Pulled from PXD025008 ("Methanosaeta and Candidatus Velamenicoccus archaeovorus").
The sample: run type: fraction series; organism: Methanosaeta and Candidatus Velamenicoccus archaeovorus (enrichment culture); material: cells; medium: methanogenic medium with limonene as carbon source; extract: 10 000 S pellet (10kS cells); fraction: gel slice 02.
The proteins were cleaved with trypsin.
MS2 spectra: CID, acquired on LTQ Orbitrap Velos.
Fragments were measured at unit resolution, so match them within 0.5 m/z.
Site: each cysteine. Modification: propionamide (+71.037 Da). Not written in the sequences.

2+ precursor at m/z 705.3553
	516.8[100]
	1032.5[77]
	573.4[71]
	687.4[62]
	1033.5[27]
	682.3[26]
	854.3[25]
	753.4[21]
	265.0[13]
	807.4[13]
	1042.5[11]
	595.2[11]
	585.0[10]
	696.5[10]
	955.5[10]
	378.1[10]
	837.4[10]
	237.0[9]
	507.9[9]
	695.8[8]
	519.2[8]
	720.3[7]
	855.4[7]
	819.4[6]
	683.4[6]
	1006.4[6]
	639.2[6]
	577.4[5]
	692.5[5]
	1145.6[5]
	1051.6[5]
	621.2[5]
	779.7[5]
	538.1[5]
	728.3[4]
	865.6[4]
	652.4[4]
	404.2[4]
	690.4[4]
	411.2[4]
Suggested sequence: TYLPQSFPSGQGK, 90%
Chemical formula: C64H96N16O20
Theoretical neutral mass: 1408.6987 Da
Precursor error: -1.9 ppm
Intensity explained: 59%
Bond coverage: 5 of 12
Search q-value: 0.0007
Labelled peaks:
y10^2	516.8
y10	1032.5
y6	573.4
y10 M+1	1033.5
b2	265.0
y8	807.4
precursor-H2O^2	696.5
b3	378.1
b7	837.4
a2	237.0
y10-H2O^2	507.9
y7	720.3
b7-H2O	819.4
y11	1145.6
y8^2	404.2
b6	690.4